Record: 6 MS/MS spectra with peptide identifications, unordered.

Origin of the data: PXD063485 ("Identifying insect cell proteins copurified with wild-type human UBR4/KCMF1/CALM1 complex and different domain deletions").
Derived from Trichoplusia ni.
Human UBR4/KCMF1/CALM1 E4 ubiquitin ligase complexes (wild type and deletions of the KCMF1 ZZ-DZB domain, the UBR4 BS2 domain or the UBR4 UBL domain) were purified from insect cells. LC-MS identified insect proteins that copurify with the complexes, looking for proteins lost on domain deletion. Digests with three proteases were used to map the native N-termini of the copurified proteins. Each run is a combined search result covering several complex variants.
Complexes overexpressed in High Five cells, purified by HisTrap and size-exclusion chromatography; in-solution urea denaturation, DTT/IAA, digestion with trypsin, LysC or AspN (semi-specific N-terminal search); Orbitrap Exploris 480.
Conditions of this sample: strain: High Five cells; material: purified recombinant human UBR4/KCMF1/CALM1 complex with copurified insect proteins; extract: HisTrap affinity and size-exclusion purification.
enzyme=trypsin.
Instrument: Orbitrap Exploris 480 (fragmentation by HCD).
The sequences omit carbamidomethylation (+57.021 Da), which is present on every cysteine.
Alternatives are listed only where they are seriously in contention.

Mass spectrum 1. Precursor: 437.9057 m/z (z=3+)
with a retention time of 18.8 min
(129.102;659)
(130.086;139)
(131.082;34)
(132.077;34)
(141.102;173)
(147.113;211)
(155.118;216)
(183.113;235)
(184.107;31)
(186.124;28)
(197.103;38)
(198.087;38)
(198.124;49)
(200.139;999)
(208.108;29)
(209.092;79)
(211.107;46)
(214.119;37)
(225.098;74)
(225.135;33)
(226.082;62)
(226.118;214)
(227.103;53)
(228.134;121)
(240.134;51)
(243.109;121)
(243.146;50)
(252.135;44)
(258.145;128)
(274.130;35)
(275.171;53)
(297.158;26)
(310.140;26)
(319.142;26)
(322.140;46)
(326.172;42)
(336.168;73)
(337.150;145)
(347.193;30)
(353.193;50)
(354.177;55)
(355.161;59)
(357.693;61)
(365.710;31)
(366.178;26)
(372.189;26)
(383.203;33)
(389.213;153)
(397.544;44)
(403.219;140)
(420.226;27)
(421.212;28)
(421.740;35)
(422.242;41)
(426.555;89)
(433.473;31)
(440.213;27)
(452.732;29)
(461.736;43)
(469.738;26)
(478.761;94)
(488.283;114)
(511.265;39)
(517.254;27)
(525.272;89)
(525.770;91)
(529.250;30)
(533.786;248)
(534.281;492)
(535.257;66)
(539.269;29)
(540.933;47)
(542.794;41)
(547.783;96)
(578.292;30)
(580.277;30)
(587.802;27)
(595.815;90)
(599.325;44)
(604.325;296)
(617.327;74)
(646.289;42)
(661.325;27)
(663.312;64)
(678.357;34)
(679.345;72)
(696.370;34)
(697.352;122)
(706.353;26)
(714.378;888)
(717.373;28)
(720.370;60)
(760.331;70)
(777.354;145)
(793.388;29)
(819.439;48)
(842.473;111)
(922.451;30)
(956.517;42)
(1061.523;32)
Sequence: NIQNKPEVNQK
Confidence: almost certain
Fragment assignments:
- 129.10: y1-18
- 130.09: y1-17
- 147.11: y1
- 186.12: int(VN-28)
- 200.14: a2
- 209.09: int(PE-18)
- 211.11: b2-17
- 214.12: int(VN)
- 227.10: int(PE)
- 228.13: b2
- 243.11: int(QN)
- 243.15: int(NK)
- 258.15: y2-17
- 275.17: y2
- 326.17: int(PEV)
- 357.69: y6^2
- 372.19: y3-17
- 389.21: y3
- 421.74: y7^2
- 440.21: int(PEVN)
- 478.76: y8^2
- 488.28: y4
- 533.79: y9-18^2
- 534.28: y9-17^2
- 542.79: y9^2
- 617.33: y5
- 678.36: b6-17
- 696.37: y6-18
- 697.35: y6-17
- 714.38: y6
- 842.47: y7
- 956.52: y8

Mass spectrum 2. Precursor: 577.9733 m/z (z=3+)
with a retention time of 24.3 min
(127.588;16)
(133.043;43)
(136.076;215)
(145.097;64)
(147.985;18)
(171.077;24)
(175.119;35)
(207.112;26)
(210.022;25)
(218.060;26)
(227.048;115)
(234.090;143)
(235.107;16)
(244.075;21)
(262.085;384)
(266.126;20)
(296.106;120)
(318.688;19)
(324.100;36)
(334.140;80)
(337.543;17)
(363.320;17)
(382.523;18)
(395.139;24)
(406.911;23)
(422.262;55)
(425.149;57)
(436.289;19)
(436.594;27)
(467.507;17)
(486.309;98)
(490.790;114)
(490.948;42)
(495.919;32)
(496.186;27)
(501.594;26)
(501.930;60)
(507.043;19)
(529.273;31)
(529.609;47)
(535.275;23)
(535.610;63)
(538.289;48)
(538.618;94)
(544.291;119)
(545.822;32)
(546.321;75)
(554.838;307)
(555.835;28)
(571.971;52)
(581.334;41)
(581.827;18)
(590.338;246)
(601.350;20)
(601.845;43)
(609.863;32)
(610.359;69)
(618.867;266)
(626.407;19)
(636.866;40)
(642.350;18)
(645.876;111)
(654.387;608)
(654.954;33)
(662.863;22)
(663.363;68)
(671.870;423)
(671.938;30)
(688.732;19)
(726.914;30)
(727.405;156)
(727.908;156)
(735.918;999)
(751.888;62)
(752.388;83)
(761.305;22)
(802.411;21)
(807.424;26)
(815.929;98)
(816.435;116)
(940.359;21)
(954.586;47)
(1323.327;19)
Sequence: TCYAQHTQVRAIRK
Confidence: highly likely
Fragment assignments:
- 133.04: immonium C(cam)
- 136.08: immonium Y
- 207.11: int(YA-28)
- 234.09: a2
- 235.11: int(YA)
- 244.08: b2-18
- 262.09: b2
- 266.13: int(QH)
- 296.11: int(CY-28)
- 324.10: int(CY)
- 395.14: int(CYA)
- 425.15: b3
- 436.59: y11^3
- 486.31: y8^2
- 490.95: y12^3
- 496.19: b4
- 544.29: y13^3
- 546.32: y9-17^2
- 554.84: y9^2
- 571.97: prec-18^3
- 609.86: y10-18^2
- 610.36: y10-17^2
- 618.87: y10^2
- 626.41: y5-17
- 645.88: y11-17^2
- 654.39: y11^2
- 726.91: y12-18^2
- 727.41: y12-17^2
- 727.91: y12-17^2+i
- 735.92: y12^2
- 761.31: b6
- 807.42: y13-17^2
- 815.93: y13^2
- 816.44: y13^2+i
- 954.59: y8-17

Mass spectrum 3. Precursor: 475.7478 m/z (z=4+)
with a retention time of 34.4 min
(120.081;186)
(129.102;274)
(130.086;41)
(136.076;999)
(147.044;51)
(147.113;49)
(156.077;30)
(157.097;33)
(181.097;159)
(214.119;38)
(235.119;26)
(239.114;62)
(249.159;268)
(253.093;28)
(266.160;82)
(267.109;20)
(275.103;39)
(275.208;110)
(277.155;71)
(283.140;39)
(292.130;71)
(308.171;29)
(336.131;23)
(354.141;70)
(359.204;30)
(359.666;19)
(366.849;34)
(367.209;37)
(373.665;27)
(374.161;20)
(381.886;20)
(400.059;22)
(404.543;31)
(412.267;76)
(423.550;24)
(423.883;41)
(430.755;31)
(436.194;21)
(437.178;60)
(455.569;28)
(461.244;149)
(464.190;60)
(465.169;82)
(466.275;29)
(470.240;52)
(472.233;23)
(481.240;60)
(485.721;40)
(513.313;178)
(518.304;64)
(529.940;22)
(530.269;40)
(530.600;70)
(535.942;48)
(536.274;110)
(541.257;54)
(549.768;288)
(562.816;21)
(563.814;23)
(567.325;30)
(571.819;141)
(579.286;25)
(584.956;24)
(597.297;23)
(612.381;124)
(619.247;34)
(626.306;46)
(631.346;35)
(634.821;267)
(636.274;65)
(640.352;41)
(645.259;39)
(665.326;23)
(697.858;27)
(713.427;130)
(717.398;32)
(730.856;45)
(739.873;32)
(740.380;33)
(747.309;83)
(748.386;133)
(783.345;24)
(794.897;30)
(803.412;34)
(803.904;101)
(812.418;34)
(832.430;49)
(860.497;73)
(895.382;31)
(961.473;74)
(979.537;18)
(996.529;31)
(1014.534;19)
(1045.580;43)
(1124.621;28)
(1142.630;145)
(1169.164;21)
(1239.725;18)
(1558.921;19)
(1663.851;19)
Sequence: IYQTDHPGQFTVTHKK
Confidence: almost certain
Fragment assignments:
- 120.08: immonium F
- 129.10: y1-18
- 130.09: y1-17
- 136.08: immonium Y
- 147.11: y1
- 235.12: int(HP)
- 239.11: int(TH)
- 249.16: a2
- 253.09: int(DH)
- 266.16: int(HK)
- 275.21: y2
- 277.16: b2
- 283.14: int(PGQ)
- 292.13: int(YQ)
- 336.13: int(TDH-18)
- 354.14: int(TDH)
- 367.21: int(THK)
- 412.27: y3
- 430.76: y7^2
- 466.28: int(VTHK)
- 513.31: y4
- 562.82: y10-18^2
- 571.82: y10^2
- 612.38: y5
- 631.35: y11-18^2
- 640.35: y11^2
- 697.86: y12^2
- 713.43: y6
- 739.87: y13-17^2
- 740.38: y13-17^2+i
- 748.39: y13^2
- 803.41: y14-18^2
- 803.90: y14-17^2
- 812.42: y14^2
- 860.50: y7
- 1045.58: y9
- 1124.62: y10-18
- 1142.63: y10

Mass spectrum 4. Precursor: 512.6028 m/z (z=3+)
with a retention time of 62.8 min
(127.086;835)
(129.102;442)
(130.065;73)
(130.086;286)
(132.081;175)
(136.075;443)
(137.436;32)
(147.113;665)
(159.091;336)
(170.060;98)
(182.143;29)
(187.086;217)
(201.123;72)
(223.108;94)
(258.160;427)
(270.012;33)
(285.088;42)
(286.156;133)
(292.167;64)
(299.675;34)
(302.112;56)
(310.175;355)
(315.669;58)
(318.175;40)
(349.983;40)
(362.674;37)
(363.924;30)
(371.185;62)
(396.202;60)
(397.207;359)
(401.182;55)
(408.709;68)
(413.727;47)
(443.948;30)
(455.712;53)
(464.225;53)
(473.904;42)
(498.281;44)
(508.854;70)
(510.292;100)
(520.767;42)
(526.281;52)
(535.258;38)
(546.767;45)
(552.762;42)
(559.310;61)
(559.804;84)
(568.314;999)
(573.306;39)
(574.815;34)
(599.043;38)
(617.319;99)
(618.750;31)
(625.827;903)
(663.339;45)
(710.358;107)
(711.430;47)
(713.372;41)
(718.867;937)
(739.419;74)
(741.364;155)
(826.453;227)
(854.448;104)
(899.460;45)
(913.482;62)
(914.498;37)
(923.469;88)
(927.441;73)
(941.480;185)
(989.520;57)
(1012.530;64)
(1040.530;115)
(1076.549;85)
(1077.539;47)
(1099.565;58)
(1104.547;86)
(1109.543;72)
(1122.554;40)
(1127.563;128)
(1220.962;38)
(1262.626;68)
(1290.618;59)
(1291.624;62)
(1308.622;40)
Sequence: VWDIRNNQLSYK
Confidence: almost certain
Fragment assignments:
- 129.10: y1-18
- 130.09: y1-17
- 136.08: immonium Y
- 147.11: y1
- 159.09: immonium W
- 201.12: int(LS)
- 258.16: a2
- 286.16: b2
- 292.17: y2-18
- 302.11: int(WD)
- 310.18: y2
- 397.21: y3
- 401.18: b3
- 498.28: int(IRNN)
- 510.29: y4
- 559.31: y9-18^2
- 559.80: y9-17^2
- 568.31: y9^2
- 617.32: y10-17^2
- 625.83: y10^2
- 710.36: y11-17^2
- 718.87: y11^2

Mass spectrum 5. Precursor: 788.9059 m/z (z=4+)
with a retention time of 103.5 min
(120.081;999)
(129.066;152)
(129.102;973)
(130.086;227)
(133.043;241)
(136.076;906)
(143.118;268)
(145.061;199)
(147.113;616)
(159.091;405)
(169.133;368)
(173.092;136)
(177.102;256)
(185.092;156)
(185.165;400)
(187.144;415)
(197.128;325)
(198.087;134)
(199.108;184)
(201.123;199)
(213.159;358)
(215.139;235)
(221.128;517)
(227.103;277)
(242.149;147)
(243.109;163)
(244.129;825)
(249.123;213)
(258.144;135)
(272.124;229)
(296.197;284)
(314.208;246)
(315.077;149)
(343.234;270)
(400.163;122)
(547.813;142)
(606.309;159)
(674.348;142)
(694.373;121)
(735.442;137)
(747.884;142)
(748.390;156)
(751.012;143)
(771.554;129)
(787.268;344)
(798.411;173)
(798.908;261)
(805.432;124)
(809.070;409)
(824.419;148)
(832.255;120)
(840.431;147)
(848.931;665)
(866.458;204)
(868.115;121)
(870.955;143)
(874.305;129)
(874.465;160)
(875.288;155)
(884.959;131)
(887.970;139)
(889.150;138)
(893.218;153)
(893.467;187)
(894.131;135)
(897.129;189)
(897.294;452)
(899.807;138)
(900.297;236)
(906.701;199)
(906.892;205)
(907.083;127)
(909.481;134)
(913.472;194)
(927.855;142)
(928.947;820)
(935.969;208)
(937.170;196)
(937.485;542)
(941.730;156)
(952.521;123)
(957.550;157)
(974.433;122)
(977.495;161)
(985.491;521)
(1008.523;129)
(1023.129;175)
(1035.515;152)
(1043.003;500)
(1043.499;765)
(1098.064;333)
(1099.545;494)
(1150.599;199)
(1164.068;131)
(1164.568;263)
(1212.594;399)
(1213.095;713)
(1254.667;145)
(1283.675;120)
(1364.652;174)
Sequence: VLTIAGSSPEIDLCTTFNYRDQVLHFR
Confidence: highly likely
Fragment assignments:
- 120.08: immonium F
- 133.04: immonium C(cam)
- 136.08: immonium Y
- 185.17: a2
- 213.16: b2
- 242.15: int(IAG)
- 272.12: int(SSP)
- 296.20: b3-18
- 314.21: b3
- 674.35: y10^2
- 747.88: y11^2
- 748.39: y11^2+i
- 798.41: y12^2
- 798.91: y12^2+i
- 848.93: y13^2
- 928.95: y14^2
- 985.49: y15^2
- 1043.00: y16^2
- 1043.50: y16^2+i
- 1099.55: y17^2
- 1164.07: y18^2
- 1164.57: y18^2+i
- 1212.59: y19^2
- 1213.10: y19^2+i

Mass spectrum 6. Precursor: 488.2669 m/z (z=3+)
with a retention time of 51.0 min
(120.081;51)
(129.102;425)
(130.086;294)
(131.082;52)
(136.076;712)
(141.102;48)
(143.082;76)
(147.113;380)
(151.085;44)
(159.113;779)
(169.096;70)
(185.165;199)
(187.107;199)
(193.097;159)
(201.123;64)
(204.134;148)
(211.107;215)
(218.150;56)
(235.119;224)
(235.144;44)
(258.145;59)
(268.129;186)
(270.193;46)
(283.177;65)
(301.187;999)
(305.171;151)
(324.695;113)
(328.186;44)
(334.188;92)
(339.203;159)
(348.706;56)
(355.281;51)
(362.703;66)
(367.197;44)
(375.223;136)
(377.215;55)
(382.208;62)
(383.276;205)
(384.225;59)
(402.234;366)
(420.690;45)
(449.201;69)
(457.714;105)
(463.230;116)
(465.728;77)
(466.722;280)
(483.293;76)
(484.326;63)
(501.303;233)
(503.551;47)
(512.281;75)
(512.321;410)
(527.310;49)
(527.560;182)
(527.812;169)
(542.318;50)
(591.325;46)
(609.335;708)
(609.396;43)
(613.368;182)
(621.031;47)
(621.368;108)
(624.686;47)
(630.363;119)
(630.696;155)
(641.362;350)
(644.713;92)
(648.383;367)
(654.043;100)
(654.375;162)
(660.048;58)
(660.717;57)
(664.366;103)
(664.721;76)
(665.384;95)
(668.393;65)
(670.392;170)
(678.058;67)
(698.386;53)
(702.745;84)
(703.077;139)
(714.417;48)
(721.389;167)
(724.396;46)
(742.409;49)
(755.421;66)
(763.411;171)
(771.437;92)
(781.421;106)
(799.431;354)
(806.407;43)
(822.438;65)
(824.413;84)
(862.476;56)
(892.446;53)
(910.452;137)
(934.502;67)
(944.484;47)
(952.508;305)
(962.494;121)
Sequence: RLLEETGYVTPGK
Confidence: almost certain
Fragment assignments:
- 129.10: y1-18
- 130.09: y1-17
- 136.08: immonium Y
- 147.11: y1
- 187.11: y2-17
- 204.13: y2
- 270.19: b2
- 283.18: y3-18
- 301.19: y3
- 355.28: a3
- 362.70: b6-18^2
- 383.28: b3
- 384.23: y4-18
- 402.23: y4
- 483.29: y5-18
- 484.33: a4
- 501.30: y5
- 512.32: b4
- 613.37: a5
- 641.36: b5
- 664.37: y6
- 714.42: a6
- 721.39: y7
- 724.40: b6-18
- 742.41: b6
- 771.44: a7
- 781.42: b7-18
- 799.43: b7
- 822.44: y8
- 934.50: a8
- 944.48: b8-18
- 962.49: b8